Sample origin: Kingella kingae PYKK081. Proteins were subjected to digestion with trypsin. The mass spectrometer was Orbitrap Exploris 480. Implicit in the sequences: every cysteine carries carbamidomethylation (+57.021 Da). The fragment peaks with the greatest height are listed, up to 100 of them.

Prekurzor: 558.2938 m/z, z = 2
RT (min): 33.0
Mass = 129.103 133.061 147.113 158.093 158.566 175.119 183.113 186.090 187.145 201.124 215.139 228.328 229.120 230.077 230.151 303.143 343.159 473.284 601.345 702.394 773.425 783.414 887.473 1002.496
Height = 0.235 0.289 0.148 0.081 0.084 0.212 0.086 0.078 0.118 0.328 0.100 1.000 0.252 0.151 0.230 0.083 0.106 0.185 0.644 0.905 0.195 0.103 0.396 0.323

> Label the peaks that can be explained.
158.093 y1-NH3+
175.119 y1+
201.124 a2+
229.120 b2+
230.077 internal-DN
343.159 b3+
473.284 y4+
601.345 y6+
702.394 y7+
773.425 y8+
887.473 y9+
1002.496 y10+

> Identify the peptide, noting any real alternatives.
IDNATGAGLQR - 99%